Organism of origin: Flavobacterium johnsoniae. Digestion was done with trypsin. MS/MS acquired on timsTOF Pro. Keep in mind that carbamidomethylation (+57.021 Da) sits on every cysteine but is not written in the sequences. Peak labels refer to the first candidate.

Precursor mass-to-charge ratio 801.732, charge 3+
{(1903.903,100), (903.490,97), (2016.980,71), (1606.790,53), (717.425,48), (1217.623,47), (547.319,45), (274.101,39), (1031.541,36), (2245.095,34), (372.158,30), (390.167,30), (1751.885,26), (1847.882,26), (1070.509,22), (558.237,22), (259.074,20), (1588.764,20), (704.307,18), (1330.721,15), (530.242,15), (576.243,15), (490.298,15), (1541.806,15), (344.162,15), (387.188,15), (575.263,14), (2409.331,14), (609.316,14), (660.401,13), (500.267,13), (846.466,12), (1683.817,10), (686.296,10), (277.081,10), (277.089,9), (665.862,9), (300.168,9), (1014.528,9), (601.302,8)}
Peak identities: 1070.509 y9, 1683.817 y15, 1903.903 y17 +GY, 2016.980 y18 +I, 2245.095 y20 +DI, 274.101 b3 +SAD, 387.188 b4 +I, 500.267 b5 +I
Proposed peptides:
1) SADIIGYADEIGKTSYNTELSR: highly likely
Modified residues: none; Elemental formula: C103H163N27O39; Bonds covered: 6 of 21; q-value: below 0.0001; From protein: OmpA-OmpF porin, OOP family (SAMN05444388_104169, A0A1M6V170); Residues: 349-370; Organism: Flavobacterium johnsoniae; Neutral mass: 2402.174 Da; Stretches of unproven order: S1-A2, G6-Y7, A8-K13, T14-R22